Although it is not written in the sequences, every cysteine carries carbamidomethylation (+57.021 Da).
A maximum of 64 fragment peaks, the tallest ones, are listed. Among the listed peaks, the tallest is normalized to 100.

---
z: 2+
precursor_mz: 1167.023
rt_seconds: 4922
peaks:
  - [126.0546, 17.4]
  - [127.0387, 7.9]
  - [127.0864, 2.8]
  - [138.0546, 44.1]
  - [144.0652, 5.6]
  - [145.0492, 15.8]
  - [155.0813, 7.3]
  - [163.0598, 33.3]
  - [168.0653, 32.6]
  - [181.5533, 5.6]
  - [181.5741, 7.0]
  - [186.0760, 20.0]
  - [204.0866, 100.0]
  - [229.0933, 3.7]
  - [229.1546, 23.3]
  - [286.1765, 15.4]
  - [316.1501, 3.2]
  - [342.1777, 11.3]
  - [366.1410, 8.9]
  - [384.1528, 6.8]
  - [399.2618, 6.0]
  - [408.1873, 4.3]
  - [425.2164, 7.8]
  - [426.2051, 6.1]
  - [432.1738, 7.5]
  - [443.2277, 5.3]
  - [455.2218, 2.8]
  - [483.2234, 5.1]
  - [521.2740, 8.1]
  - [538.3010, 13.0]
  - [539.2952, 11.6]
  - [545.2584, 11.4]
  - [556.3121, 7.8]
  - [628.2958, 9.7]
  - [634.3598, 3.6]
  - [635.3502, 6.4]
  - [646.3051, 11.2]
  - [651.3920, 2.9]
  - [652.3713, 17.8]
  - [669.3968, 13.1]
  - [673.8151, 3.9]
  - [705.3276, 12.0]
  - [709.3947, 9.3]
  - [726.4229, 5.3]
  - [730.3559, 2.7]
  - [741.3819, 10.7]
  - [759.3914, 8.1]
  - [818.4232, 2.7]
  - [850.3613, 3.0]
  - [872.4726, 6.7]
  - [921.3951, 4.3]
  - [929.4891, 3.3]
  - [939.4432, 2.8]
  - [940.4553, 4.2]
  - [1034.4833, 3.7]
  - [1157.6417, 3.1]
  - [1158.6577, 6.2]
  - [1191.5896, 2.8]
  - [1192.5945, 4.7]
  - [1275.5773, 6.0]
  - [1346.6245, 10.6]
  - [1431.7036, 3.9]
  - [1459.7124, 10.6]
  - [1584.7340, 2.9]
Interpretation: no confident match
Observed mass: 2332.031 Da

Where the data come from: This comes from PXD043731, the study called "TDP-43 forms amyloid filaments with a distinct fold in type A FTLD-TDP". The specimen is from Homo sapiens. Proteins were proteolysed with chymotrypsin. Precursors were fragmented using HCD; instrument: Orbitrap Eclipse.